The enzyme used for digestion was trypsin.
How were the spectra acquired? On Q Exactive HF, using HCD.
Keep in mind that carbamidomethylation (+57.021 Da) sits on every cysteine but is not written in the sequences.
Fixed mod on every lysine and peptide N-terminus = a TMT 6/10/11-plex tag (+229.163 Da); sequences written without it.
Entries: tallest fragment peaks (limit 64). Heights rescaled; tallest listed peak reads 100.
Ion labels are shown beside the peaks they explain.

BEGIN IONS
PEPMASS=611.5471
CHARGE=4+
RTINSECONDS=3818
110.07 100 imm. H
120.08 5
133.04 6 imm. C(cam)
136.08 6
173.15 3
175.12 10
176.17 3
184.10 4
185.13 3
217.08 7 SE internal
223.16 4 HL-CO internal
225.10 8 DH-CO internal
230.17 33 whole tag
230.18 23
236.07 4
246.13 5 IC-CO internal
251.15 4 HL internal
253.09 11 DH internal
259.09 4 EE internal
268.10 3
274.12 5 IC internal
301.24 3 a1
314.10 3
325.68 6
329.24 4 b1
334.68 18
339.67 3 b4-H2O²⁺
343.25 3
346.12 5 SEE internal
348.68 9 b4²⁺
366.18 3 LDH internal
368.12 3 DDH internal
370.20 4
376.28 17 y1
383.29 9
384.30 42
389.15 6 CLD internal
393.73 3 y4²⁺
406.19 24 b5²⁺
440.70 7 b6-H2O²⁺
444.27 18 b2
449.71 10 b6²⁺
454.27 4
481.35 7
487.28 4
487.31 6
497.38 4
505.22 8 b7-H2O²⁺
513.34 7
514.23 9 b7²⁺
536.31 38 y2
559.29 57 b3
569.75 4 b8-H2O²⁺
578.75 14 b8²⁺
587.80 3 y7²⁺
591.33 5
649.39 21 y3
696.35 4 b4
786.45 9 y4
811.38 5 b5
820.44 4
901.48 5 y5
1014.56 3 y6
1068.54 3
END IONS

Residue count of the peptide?
Number of residues: 16.

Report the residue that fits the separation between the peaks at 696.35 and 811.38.
The gap equals 115.03 and corresponds to aspartate (D), which has a residue mass of 115.03.

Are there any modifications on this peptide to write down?
No, none.

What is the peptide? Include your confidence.
VDDHDSEEICLDHLCK (99%)

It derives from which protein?
Zinc finger CCCH-type antiviral protein 1 (ZC3HAV1, Q7Z2W4), residues 504 to 519.

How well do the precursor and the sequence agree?
The calculated m/z is 611.5463, so the error is +1.3 ppm.

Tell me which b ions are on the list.
b1, b2, b3, b4, b5, b6, b7 and b8.